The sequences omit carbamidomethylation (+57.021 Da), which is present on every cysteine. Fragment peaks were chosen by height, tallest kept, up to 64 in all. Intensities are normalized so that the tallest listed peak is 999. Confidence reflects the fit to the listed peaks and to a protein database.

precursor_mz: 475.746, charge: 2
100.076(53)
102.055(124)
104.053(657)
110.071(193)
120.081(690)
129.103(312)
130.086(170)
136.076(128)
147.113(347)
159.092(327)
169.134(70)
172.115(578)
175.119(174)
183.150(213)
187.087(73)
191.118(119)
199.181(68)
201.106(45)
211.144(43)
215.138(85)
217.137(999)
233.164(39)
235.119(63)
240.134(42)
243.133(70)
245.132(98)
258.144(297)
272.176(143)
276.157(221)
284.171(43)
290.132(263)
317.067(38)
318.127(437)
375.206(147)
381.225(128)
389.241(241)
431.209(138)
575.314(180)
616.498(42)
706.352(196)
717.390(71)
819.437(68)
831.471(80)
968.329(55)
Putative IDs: {"MLMWIEK": 0.99}
PTMs: none; Calculated mass: 949.4765 Da; Explained intensity: 61%; Backbone bonds with an ion: 6 of 6; Protein: Uncharacterized protein TP-0789 domain-containing protein (TPE_2750, S5ZRA6); Location: 182-188; Residues the ladder does not order: none
Marked peaks: y1 147.113, y2 276.157, y3 389.241, y4 575.314, y5 706.352, y6 819.437, b2 245.132, y1-H2O 129.103, y1-NH3 130.086, y2-H2O 258.144, a2 217.137, int IE-CO 215.138, int IE 243.133, int MW-CO 290.132, int MW 318.127, int LMW 431.209, imm(E) 102.055, imm(M) 104.053, imm(W) 159.092

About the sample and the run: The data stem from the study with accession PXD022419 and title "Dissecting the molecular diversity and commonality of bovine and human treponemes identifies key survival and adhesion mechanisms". Experimental condition: organism: Treponema pedis; material: cell pellet. Proteolytic enzyme: trypsin. Tandem mass spectra were obtained on Q Exactive.